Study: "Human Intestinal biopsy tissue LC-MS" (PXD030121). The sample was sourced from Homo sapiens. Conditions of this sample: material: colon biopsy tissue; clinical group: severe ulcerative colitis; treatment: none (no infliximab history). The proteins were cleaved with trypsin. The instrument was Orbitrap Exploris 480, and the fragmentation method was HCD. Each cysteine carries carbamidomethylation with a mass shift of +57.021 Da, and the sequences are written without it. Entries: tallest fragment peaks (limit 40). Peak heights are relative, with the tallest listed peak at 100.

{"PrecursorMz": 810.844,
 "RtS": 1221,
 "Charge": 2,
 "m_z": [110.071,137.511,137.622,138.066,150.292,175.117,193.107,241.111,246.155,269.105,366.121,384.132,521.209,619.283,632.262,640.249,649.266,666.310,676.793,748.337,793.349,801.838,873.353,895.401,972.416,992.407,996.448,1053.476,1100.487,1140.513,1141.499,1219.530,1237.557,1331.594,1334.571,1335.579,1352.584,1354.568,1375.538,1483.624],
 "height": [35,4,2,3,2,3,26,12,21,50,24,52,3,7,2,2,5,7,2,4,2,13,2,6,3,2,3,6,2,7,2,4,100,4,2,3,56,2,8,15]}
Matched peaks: y1 +R = 175.117, y2 +A = 246.155, y4 +CD = 521.209, y5 +Q = 649.266, y6 +V = 748.337, y7 +F = 895.401, y8 +T = 996.448, y9 +G = 1053.476, y10 +S = 1140.513, y11 +P = 1237.557, y11^2+ = 619.283, y12 +D = 1352.584, y12^2+ = 676.793, y13 +M = 1483.624, b2 +HM = 269.105, b3 +D = 384.132, b8 = 873.353, b9 +V = 972.416, b10 +Q = 1100.487, b12 +CD = 1375.538, y11-H2O = 1219.530, y12-H2O = 1334.571, y12-NH3 = 1335.579, b3-H2O = 366.121, a2 = 241.111, parent-H2O^2+ = 801.838, imm H = 110.071
Suggested sequence: HMDPSGTFVQCDAR (confidence 99%)
Explained intensity: 88%
Backbone bonds with an ion: 12 of 13
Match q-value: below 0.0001
Protein match: Proteasome subunit alpha type-5 (PSMA5, P28066)
Position in protein: 155-168
Organism: Homo sapiens
Peptide ends: one end was not made by the enzyme